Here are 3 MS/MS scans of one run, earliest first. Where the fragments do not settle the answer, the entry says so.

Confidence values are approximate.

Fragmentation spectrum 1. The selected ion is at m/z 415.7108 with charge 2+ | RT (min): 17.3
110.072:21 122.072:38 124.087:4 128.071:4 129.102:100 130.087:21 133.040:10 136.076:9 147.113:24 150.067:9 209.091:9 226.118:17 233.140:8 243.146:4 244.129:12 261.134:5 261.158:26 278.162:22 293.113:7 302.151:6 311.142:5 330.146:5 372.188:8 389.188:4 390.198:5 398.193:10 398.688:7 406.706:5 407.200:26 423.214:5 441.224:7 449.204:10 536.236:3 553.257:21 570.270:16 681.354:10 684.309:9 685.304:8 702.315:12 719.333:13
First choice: HGFVENK 0.55
Fragment annotation:
- 147.113: y_1
- 261.158: y_2
- 390.198: y_3
- 441.224: b_4
- 570.270: b_5
- 684.309: b_6
- 129.102: y_1-H2O
- 130.087: y_1-NH3
- 243.146: y_2-H2O
- 244.129: y_2-NH3
- 372.188: y_3-H2O
- 423.214: b_4-H2O
- 406.706: p-H2O 2+
- 407.200: p-NH3 2+
- 110.072: Imm-H

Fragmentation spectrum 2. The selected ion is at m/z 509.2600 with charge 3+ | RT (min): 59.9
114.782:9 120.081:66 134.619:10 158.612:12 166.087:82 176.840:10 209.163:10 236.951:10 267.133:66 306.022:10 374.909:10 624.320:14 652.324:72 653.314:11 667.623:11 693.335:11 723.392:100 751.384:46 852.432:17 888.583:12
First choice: no reliable match

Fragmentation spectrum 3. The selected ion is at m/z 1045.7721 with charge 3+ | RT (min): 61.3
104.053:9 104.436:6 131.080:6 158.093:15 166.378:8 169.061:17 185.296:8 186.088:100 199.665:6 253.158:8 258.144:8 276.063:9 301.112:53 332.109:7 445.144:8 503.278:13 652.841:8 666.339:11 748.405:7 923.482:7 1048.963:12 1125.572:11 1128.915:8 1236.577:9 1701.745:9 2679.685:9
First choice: NADMSEDMQQDAVDC(+57.02)ATQAMEKYNIEK 0.60
Fragment annotation:
- 503.278: y_4
- 666.339: y_5
- 923.482: y_7
- 1125.572: y_9
- 186.088: b_2
- 301.112: b_3
- 258.144: y_2-H2O
- 1236.577: y_10-NH3
- 1048.963: y_18-NH3 2+
- 169.061: b_2-NH3
- 158.093: a_2
- 276.063: int DC(+57.02)
- 332.109: int SED
- 104.053: Imm-M

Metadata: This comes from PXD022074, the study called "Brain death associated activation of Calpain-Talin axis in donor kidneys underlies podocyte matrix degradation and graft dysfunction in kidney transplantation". Origin (species): Homo sapiens. Recorded for this sample: run type: fraction series; material: kidney cortex biopsy, pooled; fraction: gel slice 24. Digestion: trypsin. Measured on Q Exactive HF.